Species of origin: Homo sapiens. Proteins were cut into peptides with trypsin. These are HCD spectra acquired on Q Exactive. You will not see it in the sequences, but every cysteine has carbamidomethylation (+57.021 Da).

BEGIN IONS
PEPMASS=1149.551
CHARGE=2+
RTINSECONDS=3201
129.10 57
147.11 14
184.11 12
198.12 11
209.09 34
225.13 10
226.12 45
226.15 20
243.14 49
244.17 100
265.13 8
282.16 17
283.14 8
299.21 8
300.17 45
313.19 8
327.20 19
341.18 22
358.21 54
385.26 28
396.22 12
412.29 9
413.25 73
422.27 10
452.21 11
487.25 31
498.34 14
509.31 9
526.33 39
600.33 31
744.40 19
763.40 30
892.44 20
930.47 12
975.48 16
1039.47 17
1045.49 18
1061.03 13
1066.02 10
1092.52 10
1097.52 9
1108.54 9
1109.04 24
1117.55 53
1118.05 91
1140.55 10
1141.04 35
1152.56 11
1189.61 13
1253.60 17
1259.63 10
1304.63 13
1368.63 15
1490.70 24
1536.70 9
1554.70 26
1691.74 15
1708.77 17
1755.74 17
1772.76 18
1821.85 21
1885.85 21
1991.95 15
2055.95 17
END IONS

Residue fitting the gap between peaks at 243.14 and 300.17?
The interval measures 57.03 and matches glycine (G), residue mass 57.02.

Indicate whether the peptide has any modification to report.
Yes, list dioxidation on W6 and oxidation on M12.

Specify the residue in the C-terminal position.
K, lysine.

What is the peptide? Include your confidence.
NKGIIW[Dioxidation]GEDTLM[Oxidation]EYLENPK (90%)

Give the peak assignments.
y1-H2O 129.10, y1 147.11, b2-H2O 225.13, b2-NH3 226.12, y2-H2O 226.15, b2 243.14, y2 244.17, b3-H2O 282.16, b3-NH3 283.14, internal-KGI 299.21, b3 300.17, y3-NH3 341.18, y3 358.21, a4 385.26, b4-NH3 396.22, internal-KGII 412.29, b4 413.25, y4 487.25, a5 498.34, b5-NH3 509.31, b5 526.33, y5 600.33, b6 744.40, y6 763.40, y7 892.44, b8 930.47, y8-CH4SO 975.48, y8 1039.47, b9 1045.49, y18++ 1092.52, p-CH4SO++ 1117.55, p-CH4SO++ isotope 1118.05, p-H2O++ 1140.55, p-NH3++ 1141.04, y9 1152.56, y10-CH4SO 1189.61, y10 1253.60, b11 1259.63, y11-CH4SO 1304.63, y11 1368.63, y13-CH4SO 1490.70, y13-H2O 1536.70, y13 1554.70, y14-CH4SO 1708.77, y14-NH3 1755.74, y14 1772.76, y15-CH4SO 1821.85, y15 1885.85, y17-CH4SO 1991.95, y17 2055.95

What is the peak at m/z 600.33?
Ion y5 is the peak at m/z 600.33: the last 5 residues (LENPK), charge 1+.